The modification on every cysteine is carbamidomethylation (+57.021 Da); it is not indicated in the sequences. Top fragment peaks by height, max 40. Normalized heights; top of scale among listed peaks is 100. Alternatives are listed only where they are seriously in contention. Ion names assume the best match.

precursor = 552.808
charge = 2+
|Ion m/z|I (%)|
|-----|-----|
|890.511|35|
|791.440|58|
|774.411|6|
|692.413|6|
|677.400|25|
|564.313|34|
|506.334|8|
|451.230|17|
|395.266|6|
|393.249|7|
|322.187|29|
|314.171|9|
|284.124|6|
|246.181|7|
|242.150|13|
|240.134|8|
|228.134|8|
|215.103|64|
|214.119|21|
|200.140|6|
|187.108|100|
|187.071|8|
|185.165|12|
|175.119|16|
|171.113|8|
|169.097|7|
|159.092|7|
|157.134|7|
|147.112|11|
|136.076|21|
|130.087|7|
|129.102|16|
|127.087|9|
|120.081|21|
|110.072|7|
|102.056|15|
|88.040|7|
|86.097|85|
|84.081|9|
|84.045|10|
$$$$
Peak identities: 175.119 (y(1) +R) | 322.187 (y(2) +F) | 451.230 (y(3) +E) | 564.313 (y(4) +I) | 677.400 (y(5) +L) | 791.440 (y(6) +N) | 890.511 (y(7) +V) | 215.103 (b(2) +DV) | 314.171 (b(3) +V) | 774.411 (y(6)-NH3) | 88.040 (a(1)) | 187.108 (a(2)) | 200.140 (int NL-CO) | 214.119 (int VN) | 228.134 (int NL) | 84.045 (E-H2O immonium) | 86.097 (L/I immonium) | 102.056 (E immonium) | 120.081 (F immonium)
Peptide matches: {"DVVNLIEFR": 0.99}
Formula: C50H81N13O15 | Matched intensity: 75% | Bond coverage: 7 of 8 | Measured neutral mass: 1103.601 Da | Order not shown by the fragments: D1-V2

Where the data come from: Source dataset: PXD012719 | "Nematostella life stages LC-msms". The biological material was derived from Nematostella vectensis. Cleavage enzyme: trypsin. Run on Q Exactive. Fragment m/z values are singly charged equivalents where a charge could be assigned, and as recorded otherwise.